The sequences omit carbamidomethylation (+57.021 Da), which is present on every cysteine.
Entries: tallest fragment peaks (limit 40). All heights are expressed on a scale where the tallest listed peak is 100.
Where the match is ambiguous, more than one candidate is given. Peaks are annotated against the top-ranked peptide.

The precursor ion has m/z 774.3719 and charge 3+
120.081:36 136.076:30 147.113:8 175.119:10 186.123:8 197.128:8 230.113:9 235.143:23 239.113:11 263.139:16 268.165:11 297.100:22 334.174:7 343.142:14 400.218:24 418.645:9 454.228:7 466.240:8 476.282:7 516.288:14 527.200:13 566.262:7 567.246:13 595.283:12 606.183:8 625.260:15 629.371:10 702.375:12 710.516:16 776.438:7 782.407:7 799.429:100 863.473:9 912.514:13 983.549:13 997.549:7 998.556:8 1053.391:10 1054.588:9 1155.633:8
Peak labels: 175.119 y1, 476.282 y4, 702.375 y6, 799.429 y7, 400.218 y7^2, 912.514 y8, 983.549 y9, 1054.588 y10, 1155.633 y11, 606.183 b5, 1053.391 b9, 186.123 y3-H2O^2, 782.407 y7-NH3, 230.113 internal-TQ, 120.081 Imm-F
First choice: CSDNEFTQALTAAIPPESLTR
Certainty: 99%
Calculated monoisotopic mass: 2320.1005 Da
Source protein: MICOS complex subunit MIC60 (IMMT, Q16891)
Organism: Homo sapiens
Specificity: one end was not made by the enzyme
Stretches of unproven order: C1-E5, F6-A9, P16-E17, S18-T20

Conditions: Species of origin: Homo sapiens. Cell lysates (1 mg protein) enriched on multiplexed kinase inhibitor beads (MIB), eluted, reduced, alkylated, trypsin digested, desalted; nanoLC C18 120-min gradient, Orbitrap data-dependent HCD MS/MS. Sample details: strain: hTERT ipn02.3 2lambda Schwann cell line; material: cultured Schwann cells; genotype: NF2 knockout; clone: NF2 knockout clone 3; medium: DMEM with 10% fetal bovine serum; extract: multiplexed kinase inhibitor bead (MIB) enrichment. Proteolysis: trypsin. Fragment spectra were generated by HCD and measured on Q Exactive HF.